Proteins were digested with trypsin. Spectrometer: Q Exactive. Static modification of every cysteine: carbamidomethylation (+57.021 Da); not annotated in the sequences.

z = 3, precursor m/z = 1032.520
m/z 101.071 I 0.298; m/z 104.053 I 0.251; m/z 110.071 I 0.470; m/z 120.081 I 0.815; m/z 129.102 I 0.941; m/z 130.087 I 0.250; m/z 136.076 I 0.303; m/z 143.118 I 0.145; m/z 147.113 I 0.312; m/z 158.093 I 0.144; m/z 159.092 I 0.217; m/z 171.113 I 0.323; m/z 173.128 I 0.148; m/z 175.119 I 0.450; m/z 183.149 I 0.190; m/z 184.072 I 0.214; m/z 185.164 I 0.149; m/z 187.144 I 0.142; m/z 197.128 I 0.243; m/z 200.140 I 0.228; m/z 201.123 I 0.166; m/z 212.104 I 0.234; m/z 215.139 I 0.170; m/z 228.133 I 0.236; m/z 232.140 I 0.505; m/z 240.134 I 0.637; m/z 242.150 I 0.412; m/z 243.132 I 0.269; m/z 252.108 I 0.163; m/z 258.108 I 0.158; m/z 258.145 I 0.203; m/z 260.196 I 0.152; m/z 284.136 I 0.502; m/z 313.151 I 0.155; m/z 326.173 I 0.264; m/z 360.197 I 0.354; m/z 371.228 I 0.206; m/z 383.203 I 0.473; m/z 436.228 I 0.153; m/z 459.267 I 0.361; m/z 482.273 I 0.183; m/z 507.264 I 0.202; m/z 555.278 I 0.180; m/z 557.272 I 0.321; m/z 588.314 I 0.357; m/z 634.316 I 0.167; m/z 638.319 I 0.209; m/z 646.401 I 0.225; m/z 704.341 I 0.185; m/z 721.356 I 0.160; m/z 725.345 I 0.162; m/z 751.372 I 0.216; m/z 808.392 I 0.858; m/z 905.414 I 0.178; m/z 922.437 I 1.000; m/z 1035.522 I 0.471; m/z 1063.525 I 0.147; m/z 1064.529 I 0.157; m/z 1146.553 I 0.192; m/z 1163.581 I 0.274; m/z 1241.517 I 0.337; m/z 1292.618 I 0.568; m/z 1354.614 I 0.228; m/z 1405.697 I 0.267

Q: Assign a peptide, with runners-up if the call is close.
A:
1) GLAFANFQSPLDTQTVIEQLNGYEVQGR 99%

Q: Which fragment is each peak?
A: y1 at 175.12 | y2 at 232.14 | y3 at 360.20 | y4 at 459.27 | y5 at 588.31 | y6 at 751.37 | y7 at 808.39 | y8 at 922.44 | y9 at 1035.52 | y10 at 1163.58 | y11 at 1292.62 | y12 at 1405.70 | b2 at 171.11 | b3 at 242.15 | y1-17 at 158.09 | y8-17 at 905.41 | y10-17 at 1146.55 | b6-17 at 557.27 | b7-17 at 704.34 | a2 at 143.12 | int(TV-28) at 173.13 | int(LN-28) at 200.14 | int(TV) at 201.12 | int(IE-28) at 215.14 | int(LN) at 228.13 | int(IE) at 243.13 | int(EQ) at 258.11 | int(QSP) at 313.15 | int(PLD) at 326.17 | int(PLDTQ) at 555.28 | Imm-Q at 101.07 | Imm-F at 120.08 | Imm-Y at 136.08

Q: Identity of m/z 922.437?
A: Peak at m/z 922.437, assigned y8: the last 8 residues (NGYEVQGR), charge 1+.

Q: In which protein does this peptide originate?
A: R3H domain-containing protein (NCU05343, V5IP92), residues 235 to 262.